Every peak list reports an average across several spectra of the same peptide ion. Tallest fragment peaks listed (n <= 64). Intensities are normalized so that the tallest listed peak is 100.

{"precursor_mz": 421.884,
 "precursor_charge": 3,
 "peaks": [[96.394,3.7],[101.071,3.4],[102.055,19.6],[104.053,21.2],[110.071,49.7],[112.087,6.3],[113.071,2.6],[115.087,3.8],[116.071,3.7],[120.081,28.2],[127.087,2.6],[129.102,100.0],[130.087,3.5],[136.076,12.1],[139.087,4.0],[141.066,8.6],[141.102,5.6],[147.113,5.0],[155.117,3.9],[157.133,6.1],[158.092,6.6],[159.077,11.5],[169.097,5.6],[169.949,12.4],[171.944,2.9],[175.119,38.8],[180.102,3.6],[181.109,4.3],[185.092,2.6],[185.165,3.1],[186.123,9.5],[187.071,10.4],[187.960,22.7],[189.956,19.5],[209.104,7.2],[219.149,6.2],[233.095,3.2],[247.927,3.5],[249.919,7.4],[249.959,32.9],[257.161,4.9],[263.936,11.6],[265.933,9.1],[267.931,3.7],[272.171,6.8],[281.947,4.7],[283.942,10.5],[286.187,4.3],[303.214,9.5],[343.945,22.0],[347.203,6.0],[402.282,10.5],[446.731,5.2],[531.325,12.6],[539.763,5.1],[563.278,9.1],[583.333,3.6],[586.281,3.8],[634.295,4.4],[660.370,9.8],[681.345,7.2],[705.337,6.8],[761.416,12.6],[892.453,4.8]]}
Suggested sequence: GKGEMTEEVKR
Conf.: 0.99
PTMs: none
Monoisotopic mass: 1262.6289 Da
Intensity explained: 27%
Bond coverage: 8 of 10
Ions assigned: 102.055 (imm E); 104.053 (imm M); 112.087 (imm R-NH3); 113.071 (b3-H2O 2+); 158.092 (y1-NH3); 169.097 (b2-NH3); 175.119 (y1); 186.123 (b2); 257.161 (y4-H2O 2+); 286.187 (y2-NH3); 303.214 (y2); 402.282 (y3); 446.731 (y7 2+); 531.325 (y4); 539.763 (y9 2+); 660.370 (y5); 761.416 (y6); 892.453 (y7)

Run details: Material from Escherichia coli was analysed. The experiment used HCD for fragmentation.